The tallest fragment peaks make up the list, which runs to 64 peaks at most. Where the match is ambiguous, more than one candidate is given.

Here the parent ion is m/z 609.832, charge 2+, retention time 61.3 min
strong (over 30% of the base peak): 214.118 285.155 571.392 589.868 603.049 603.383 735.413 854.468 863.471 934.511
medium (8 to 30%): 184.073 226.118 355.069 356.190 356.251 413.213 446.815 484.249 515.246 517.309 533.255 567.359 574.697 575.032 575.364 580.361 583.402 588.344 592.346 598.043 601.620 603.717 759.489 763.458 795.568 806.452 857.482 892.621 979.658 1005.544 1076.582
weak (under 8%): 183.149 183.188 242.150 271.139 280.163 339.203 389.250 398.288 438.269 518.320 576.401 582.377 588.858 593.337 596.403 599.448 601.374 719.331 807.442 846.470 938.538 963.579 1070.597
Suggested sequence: [Carbamyl]-VAAAGAFAQTLR
Confidence: 0.99
Also possible: nothing close
Elemental formula: C53H87N17O16
Theoretical neutral mass: 1217.6517 Da
Explained intensity: 43%
Bond coverage: 9 of 11
Protein: MHC class II regulatory factor RFX1 (RFX1, P22670)
Protein positions: 738-749
Species: Homo sapiens
Observed mass: 1217.649 Da
Stretches of unproven order: T10-R12
Annotated peaks:
863.471  y8
214.118  b2
285.155  b3
934.511  y9
735.413  y6
588.344  y5
413.213  b5
806.452  y7
356.190  b4
1076.582  y11
1005.544  y10
517.309  y4
484.249  b6
271.139  internal AAAG
389.250  y3

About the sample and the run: The sample was sourced from Homo sapiens. Experimental condition: strain: BT-474; material: cultured breast cancer cells; extract: full proteome, hydrophilic strong anion exchange fractionation; fraction: 1. Proteolysis was carried out with trypsin. The fragmentation method was HCD.